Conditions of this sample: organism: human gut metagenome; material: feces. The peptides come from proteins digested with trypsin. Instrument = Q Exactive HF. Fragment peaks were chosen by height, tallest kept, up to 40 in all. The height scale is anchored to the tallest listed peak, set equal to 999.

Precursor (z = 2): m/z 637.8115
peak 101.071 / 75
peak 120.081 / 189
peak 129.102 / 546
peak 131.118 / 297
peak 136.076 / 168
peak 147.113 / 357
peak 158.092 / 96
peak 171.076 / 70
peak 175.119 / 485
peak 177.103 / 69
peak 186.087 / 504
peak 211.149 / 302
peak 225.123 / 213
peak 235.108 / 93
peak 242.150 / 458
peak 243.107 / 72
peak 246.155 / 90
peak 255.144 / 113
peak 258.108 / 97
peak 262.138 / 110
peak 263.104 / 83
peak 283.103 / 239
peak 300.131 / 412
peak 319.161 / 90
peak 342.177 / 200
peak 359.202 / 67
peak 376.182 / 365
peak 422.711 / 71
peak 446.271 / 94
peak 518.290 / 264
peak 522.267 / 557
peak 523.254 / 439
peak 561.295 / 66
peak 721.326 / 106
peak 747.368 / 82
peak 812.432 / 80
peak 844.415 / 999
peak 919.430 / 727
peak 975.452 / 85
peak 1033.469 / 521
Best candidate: LQNPTC[+57.0215]DTVAR
Certainty: 99%
Next best: none close
PTMs: carbamidomethylation on C6
Formula: C51H87N17O19S
Calculated mass: 1273.6085 Da
Explained intensity: 29%
Order taken from the database: L1-Q2, P4-T5, T8-V9
Fragment ions: Q immonium = 101.071, y1-NH3 = 158.092, y1 = 175.119, b2-NH3 = 225.123, b2 = 242.150, y2 = 246.155, y4 = 446.271, y5 = 561.295, y6 = 721.326, y8 = 919.430, y9 = 1033.469
Looks chimeric with: ANNMPNDTIER (2+), giving b2 = 186.087, b3 = 300.131, y4 = 518.290, y6 = 747.368, y7 = 844.415, y8 = 975.452